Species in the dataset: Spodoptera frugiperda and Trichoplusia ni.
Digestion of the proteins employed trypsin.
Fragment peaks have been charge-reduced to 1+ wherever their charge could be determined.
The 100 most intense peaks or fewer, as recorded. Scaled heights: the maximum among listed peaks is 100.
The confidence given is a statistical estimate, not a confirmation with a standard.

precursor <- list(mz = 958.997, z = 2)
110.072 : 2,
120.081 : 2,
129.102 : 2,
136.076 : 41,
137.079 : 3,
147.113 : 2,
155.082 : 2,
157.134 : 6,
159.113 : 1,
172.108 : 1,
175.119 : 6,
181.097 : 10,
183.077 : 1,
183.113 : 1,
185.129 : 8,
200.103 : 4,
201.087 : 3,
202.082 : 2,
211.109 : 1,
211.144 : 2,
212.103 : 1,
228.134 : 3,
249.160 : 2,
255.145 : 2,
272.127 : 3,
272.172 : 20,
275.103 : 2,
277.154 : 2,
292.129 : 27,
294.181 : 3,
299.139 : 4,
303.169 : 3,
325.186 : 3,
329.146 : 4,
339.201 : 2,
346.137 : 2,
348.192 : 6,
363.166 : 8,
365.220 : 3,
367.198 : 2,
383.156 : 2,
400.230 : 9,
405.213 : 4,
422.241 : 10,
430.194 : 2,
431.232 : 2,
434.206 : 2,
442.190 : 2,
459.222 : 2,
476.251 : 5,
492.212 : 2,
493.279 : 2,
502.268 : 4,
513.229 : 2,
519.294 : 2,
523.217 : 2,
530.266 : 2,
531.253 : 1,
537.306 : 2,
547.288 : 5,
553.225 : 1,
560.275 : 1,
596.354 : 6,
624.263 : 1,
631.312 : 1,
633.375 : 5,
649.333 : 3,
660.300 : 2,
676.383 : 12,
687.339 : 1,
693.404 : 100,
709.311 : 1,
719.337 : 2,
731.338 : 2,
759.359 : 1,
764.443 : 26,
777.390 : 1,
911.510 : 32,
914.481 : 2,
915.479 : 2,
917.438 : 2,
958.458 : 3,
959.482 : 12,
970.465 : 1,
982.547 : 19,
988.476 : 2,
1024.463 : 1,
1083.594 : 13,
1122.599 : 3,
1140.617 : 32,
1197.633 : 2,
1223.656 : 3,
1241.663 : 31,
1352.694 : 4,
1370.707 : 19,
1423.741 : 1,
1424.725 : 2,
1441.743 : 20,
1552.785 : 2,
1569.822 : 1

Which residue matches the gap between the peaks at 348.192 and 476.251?
The separation is 128.059, consistent with glutamine (Q) at residue mass 128.059.

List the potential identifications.
ALYQAETGTAFAPPVQPR (0.99)

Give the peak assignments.
120.081 = Imm-F, 136.076 = Imm-Y, 137.079 = Imm-Y isotope, 157.134 = a2, 172.108 = int. QA-CO, 175.119 = y1, 183.077 = int. AE-H2O, 185.129 = b2, 200.103 = int. QA, 201.087 = int. AE, 228.134 = int. VQ, 249.160 = int. LY-CO, 255.145 = y2-NH3, 272.172 = y2, 277.154 = int. LY, 292.129 = int. YQ, 294.181 = int. PPV, 325.186 = int. PVQ, 329.146 = int. QAE, 348.192 = b3, 363.166 = int. YQA, 365.220 = int. APPV, 400.230 = y3, 405.213 = int. LYQ, 422.241 = int. PPVQ, 430.194 = int. QAET, 459.222 = b4-NH3, 476.251 = b4, 492.212 = int. YQAE, 519.294 = a5, 530.266 = b5-NH3, 547.288 = b5, 596.354 = y5, 676.383 = y6-NH3, 693.404 = y6, 764.443 = y7, 911.510 = y8, 914.481 = y17-H2O²⁺, 917.438 = b9-H2O, 982.547 = y9, 988.476 = b10-H2O, 1083.594 = y10, 1122.599 = y11-H2O, 1140.617 = y11, 1223.656 = y12-H2O, 1241.663 = y12, 1352.694 = y13-H2O, 1370.707 = y13, 1423.741 = y14-H2O, 1424.725 = y14-NH3, 1441.743 = y14, 1552.785 = y15-NH3

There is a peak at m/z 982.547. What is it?
The peak at m/z 982.547 belongs to y9, i.e. the last 9 residues (AFAPPVQPR), charge 1+.

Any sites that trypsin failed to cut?
None present.